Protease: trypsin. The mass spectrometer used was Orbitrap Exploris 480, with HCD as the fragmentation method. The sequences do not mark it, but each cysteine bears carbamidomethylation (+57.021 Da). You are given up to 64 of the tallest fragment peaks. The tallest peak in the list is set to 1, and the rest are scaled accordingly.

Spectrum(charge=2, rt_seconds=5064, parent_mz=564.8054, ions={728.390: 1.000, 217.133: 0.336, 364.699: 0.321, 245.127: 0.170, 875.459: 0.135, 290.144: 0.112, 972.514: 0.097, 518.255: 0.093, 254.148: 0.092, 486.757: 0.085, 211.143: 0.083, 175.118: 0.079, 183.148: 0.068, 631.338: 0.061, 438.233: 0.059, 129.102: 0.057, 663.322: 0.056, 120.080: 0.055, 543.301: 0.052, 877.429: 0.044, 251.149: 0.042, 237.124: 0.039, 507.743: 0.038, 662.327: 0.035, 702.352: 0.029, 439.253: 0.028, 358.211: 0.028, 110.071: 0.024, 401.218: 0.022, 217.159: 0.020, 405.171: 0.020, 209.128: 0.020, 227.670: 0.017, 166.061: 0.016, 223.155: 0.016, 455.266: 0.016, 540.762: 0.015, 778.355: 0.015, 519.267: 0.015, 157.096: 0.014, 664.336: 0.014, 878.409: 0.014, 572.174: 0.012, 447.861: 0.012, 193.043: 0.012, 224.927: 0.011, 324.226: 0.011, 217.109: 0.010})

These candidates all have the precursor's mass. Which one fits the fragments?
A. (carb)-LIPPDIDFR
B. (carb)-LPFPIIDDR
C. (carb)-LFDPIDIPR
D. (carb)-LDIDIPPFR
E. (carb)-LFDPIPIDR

B, i.e. (carb)-LPFPIIDDR.

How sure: fairly high, 85%
Marked peaks: 120.080 = imm(F) | 129.102 = a1 | 157.096 = b1 | 175.118 = y1 | 183.148 = int. PI-28 | 211.143 = int. PI | 217.133 = int. PF-28 | 245.127 = int. PF | 254.148 = b2 | 290.144 = y2 | 324.226 = int. PII | 358.211 = int. FPI | 364.699 = y6^2 | 401.218 = b3 | 405.171 = y3 | 438.233 = y7^2 | 439.253 = int. PIID | 455.266 = int. PFPI | 486.757 = y8^2 | 518.255 = y4 | 631.338 = y5 | 728.390 = y6 | 875.459 = y7 | 972.514 = y8